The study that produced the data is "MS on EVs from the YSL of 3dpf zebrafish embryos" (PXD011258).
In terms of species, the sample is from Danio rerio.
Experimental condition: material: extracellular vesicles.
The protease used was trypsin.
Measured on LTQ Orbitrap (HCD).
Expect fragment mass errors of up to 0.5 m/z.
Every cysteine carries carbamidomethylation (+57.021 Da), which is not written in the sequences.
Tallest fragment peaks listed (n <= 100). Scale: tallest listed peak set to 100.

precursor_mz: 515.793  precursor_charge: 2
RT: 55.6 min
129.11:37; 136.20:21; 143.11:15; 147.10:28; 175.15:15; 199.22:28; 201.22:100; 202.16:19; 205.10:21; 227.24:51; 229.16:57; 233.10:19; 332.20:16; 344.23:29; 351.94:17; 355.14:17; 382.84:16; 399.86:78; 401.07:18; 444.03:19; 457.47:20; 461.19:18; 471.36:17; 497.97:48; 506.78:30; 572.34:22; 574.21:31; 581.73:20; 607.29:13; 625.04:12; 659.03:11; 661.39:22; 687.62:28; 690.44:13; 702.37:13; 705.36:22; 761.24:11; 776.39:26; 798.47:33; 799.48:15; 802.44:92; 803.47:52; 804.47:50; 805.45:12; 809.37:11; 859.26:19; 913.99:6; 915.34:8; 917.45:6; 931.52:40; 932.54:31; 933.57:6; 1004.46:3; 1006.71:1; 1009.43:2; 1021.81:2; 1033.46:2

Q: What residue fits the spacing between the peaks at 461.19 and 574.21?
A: For a gap of 113.02, the match is leucine or isoleucine (L/I), with residue mass 113.08.

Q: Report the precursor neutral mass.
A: (m/z − 1.00728) × 2 = 1029.571 Da.

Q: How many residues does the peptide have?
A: Length: 9 residues.

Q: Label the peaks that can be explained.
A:
y(1) +K	147.10
y(4) +NTV	461.19
y(5) +I	574.21
y(7) +DL	802.44
y(8) +E	931.52
b(2) +VE	229.16
y(1)-H2O	129.11
a(2)	201.22
b(3) or y(6)++	344.23
precursor-H2O++	506.78
y(7) isotope	803.47

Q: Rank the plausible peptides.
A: VEDLINTVK (99%)